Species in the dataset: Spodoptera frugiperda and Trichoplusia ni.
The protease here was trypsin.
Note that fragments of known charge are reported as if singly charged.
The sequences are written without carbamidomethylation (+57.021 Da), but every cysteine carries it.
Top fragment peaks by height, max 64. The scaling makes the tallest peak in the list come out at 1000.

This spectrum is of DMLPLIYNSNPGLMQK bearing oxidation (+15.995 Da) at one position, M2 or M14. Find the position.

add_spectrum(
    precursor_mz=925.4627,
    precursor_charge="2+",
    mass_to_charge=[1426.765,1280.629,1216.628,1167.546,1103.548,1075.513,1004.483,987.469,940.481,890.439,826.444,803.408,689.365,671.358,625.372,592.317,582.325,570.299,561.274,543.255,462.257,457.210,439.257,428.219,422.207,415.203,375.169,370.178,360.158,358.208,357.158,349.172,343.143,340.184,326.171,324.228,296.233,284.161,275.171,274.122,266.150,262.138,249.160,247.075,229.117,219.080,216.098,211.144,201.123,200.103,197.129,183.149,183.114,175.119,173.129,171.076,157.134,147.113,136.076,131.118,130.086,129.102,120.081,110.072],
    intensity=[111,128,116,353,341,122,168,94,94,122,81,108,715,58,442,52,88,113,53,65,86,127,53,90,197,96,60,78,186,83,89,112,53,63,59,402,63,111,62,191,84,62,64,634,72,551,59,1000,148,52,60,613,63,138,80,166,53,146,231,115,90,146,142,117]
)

b2 at 247.075, y3 at 422.207 and y10 at 1167.546 can be explained by M14 but not by M2. Position of the modification: M14. Written out: DMLPLIYNSNPGLM(ox)QK.

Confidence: confident, 99%
Ion assignments: [(129.102, "y1-H2O"), (130.086, "y1-NH3"), (136.076, "imm. Y"), (147.113, "y1"), (219.080, "a2"), (247.075, "b2"), (275.171, "y2"), (324.228, "LPL internal"), (358.208, "y3-CH4SO"), (360.158, "b3"), (415.203, "PGLM(ox) internal"), (422.207, "y3"), (457.210, "b4"), (570.299, "b5"), (592.317, "y5"), (689.365, "y6"), (803.408, "y7"), (826.444, "y8-CH4SO"), (890.439, "y8"), (940.481, "y9-CH4SO"), (1004.483, "y9"), (1103.548, "y10-CH4SO"), (1167.546, "y10"), (1216.628, "y11-CH4SO"), (1280.629, "y11"), (1426.765, "y13-CH4SO")]